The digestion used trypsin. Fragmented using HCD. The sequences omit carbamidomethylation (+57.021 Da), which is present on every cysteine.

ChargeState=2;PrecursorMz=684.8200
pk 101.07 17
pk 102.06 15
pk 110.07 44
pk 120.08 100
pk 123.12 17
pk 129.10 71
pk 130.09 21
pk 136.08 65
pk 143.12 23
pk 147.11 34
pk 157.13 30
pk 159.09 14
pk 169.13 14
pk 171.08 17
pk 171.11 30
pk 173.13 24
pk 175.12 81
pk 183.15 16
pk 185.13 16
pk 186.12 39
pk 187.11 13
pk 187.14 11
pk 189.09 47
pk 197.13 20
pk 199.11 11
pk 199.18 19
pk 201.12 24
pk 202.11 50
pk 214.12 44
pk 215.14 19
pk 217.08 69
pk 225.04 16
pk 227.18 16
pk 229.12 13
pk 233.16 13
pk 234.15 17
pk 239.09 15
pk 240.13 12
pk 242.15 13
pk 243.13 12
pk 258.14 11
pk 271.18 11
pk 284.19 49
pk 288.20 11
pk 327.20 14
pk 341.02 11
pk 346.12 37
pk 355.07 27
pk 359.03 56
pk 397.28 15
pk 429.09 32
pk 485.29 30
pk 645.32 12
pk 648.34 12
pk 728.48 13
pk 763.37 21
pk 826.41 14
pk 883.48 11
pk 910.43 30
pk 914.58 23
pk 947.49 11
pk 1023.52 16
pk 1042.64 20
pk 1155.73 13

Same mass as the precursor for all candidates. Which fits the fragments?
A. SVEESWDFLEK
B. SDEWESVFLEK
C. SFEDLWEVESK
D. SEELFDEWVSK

Answer: D

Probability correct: 99%
Identified fragments: 147.11 [y1]; 234.15 [y2]; 648.34 [y5]; 763.37 [y6]; 910.43 [y7]; 1023.52 [y8]; 217.08 [b2]; 346.12 [b3]; 129.10 [y1-H2O]; 130.09 [y1-NH3]; 189.09 [a2]; 102.06 [immonium E]; 120.08 [immonium F]; 159.09 [immonium W]
Apparently also in the isolation window: NVIQSVLQAIRK (2+, m/z 684.92): 214.12 [b2]; 327.20 [b3]; 728.48 [y6]; 914.58 [y8]; 1042.64 [y9]